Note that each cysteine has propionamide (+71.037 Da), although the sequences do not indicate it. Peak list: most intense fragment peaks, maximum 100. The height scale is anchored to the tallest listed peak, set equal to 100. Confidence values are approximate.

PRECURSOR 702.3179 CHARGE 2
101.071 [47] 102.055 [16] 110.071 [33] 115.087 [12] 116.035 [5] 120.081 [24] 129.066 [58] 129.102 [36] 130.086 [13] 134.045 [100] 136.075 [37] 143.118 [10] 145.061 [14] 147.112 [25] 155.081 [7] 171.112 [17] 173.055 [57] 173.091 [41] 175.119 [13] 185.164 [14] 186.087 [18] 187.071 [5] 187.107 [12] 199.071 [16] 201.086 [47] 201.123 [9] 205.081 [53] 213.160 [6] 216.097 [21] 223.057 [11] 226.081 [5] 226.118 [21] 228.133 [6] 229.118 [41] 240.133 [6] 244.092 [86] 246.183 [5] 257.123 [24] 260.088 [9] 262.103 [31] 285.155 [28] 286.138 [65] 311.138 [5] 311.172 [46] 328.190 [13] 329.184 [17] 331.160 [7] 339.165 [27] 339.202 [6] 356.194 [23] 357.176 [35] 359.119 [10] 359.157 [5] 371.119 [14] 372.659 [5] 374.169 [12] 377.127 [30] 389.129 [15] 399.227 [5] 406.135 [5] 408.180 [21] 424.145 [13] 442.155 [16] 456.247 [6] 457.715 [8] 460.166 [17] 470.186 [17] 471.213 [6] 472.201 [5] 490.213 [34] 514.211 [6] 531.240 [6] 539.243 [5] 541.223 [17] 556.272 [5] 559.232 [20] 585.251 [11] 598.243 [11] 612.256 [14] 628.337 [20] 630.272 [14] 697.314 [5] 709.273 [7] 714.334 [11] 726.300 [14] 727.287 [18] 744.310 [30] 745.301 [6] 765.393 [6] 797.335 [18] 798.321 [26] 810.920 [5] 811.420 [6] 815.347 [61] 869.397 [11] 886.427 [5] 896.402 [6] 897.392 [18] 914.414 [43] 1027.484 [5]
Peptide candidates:
1. AEGSDVANAVLDGAD (confident)
Molecular formula: C56H90N16O26
Calculated monoisotopic mass: 1402.6212 Da
Precursor error: +0.0 ppm
Explained intensity: 52%
Backbone bonds with an ion: 11 of 14
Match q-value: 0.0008
Taxon: Homo sapiens
Order not fixed by the main ion series: A1-E2, G3-D5
Fragment matches:
102.06 imm. E
116.04 y1-H2O
134.05 y1
173.09 a2
187.07 y2-H2O
201.09 b2
205.08 y2
244.09 y3-H2O
257.12 ANA internal
260.09 GSD internal
262.10 y3
285.16 VAN internal
286.14 DVA internal
356.19 VANA internal
357.18 LDGA internal
359.12 y4-H2O
359.16 GSDV internal
377.13 y4
389.13 EGSD internal
442.16 b5-H2O
460.17 b5
472.20 y5-H2O
490.21 y5
531.24 a6
541.22 b6-H2O
559.23 b6
612.26 b7-H2O
630.27 b7
726.30 b8-H2O
727.29 b8-NH3
744.31 b8
797.34 b9-H2O
798.32 b9-NH3
815.35 b9
886.43 a10
896.40 b10-H2O
897.39 b10-NH3
914.41 b10

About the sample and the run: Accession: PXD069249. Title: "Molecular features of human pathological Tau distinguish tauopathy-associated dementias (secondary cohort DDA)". Source species: Homo sapiens. Conditions of this sample: material: brain tissue, Brodmann area 39; extract: sarkosyl-insoluble fraction; clinical group: progressive supranuclear palsy. Digestion was done with trypsin. MS instrument: Q Exactive HF | fragmentation: HCD.